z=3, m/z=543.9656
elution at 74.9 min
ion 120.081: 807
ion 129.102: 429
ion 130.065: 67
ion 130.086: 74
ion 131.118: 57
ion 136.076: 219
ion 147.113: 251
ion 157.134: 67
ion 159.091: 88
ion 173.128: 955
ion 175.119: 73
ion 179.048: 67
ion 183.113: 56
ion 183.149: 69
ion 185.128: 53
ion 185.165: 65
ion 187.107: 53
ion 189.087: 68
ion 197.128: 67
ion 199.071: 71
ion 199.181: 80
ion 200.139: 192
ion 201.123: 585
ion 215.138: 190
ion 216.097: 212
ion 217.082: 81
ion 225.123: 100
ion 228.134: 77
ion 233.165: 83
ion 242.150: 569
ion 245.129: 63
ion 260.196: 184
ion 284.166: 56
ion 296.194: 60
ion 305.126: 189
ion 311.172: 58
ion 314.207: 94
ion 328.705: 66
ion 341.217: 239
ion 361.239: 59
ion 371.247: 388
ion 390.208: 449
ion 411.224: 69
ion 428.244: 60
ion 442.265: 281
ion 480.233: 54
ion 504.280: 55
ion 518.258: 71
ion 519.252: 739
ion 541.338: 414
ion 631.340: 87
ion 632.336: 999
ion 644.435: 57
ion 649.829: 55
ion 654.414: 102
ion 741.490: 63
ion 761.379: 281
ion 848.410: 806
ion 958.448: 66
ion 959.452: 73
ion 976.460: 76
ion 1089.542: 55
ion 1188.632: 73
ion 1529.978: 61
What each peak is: {"y1 +R": 175.119, "y3 +NT": 390.208, "y4 +E": 519.252, "y5 +L": 632.336, "y6 +E": 761.379, "y7 +S": 848.410, "y8 +Q": 976.460, "y9 +L": 1089.542, "y10 +V": 1188.632, "b2 +SL": 201.123, "b3 +I": 314.207, "b4 +Q": 442.265, "b5 +V": 541.338, "b6 +L": 654.414, "y8-H2O": 958.448, "b2-H2O": 183.113, "b3-H2O": 296.194, "a2": 173.128, "internal SE-CO": 189.087, "internal SE-H2O": 199.071, "internal QV-CO": 200.139, "internal QS": 216.097, "internal SE": 217.082, "internal QV": 228.134, "internal IQ": 242.150, "internal IQV": 341.217, "y8-H2O iso1": 959.452}
Top candidate: SLIQVLQSELENTR
Assignment confidence: very strong
Formula: C69H120N20O25; Calculated monoisotopic mass: 1628.8733 Da; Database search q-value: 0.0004; Protein match: Ubiquitin conjugation factor E4 B (PSYICH_LOCUS10568, A0A9P0CV37)

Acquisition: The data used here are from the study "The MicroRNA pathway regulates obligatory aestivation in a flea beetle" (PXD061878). Sample from Psylliodes chrysocephalus. Conditions of this sample: material: whole body, adult females (pool of 4). Cleaved with trypsin. Acquisition details: instrument Q Exactive, fragmentation HCD.